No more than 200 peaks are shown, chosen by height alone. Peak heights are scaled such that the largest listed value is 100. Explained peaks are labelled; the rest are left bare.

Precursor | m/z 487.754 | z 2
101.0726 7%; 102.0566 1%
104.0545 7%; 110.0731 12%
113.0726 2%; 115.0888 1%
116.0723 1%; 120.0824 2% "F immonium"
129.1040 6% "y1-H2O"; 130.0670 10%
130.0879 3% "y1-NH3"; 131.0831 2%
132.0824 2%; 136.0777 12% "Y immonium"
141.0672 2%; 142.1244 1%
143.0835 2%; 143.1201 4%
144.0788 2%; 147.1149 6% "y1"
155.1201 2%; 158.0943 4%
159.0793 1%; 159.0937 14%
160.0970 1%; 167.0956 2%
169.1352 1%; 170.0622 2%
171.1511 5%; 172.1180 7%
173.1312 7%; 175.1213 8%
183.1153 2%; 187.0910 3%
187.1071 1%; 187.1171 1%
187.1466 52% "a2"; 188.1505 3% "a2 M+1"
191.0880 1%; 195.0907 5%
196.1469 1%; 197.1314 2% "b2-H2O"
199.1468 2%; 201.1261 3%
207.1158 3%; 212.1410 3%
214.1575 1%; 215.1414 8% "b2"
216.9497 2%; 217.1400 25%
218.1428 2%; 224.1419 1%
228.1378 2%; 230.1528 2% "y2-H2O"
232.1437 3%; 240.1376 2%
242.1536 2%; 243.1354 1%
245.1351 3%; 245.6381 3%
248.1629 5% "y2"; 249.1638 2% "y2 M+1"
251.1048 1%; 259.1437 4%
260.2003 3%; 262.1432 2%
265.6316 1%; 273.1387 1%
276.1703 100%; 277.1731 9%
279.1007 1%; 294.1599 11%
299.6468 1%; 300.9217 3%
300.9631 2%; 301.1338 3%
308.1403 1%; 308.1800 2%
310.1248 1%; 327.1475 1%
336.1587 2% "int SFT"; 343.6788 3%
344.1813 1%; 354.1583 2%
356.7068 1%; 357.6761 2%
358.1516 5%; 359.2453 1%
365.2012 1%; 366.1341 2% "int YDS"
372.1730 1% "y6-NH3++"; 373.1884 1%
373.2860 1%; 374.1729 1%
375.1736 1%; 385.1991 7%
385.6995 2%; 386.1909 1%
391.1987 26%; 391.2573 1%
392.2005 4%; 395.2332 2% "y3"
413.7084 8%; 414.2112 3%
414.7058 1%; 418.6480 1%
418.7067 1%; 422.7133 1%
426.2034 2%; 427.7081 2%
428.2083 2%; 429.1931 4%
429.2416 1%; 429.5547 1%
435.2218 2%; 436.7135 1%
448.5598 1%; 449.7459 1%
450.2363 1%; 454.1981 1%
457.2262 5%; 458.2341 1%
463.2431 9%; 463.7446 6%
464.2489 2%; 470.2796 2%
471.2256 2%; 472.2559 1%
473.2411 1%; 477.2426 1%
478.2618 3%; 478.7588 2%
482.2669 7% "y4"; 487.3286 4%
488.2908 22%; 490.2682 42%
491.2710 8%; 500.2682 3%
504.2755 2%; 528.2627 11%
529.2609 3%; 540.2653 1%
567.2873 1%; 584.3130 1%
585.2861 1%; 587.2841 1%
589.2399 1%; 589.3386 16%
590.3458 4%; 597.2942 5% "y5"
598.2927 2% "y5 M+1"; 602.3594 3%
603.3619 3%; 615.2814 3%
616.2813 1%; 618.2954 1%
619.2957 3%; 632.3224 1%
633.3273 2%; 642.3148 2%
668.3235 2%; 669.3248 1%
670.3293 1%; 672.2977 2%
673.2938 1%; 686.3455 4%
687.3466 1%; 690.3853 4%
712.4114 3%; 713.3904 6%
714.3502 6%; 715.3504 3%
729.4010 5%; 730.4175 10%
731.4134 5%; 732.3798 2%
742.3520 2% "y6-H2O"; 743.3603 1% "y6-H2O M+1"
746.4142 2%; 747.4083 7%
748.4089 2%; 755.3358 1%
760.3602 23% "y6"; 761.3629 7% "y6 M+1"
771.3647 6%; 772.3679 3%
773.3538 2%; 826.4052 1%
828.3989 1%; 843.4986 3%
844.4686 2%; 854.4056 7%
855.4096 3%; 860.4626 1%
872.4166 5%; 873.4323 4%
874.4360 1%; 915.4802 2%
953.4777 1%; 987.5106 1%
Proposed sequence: TLYDSFTK [99%]
Chemical formula: C45H67N9O15 | Explained intensity: 18% | Bonds covered: 6 of 7 | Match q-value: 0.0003 | Observed mass: 973.493 Da
Likely co-fragmented peptide: VGHYAWGTVVDTR [z=3] - 175.1213 (y1); 276.1703 (y2); 294.1599 (b3); 391.1987 (y3); 457.2262 (b4); 490.2682 (y4); 528.2627 (b5); 589.3386 (y5); 690.3853 (y6); 747.4083 (y7); 771.3647 (b7); 872.4166 (b8)

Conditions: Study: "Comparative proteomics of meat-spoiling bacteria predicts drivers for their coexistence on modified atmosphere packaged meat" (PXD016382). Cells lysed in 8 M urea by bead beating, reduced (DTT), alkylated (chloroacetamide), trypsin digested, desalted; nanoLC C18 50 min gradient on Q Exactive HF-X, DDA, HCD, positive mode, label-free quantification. Digest: trypsin. The measurements used Q Exactive HF-X as the mass spectrometer and HCD for fragmentation.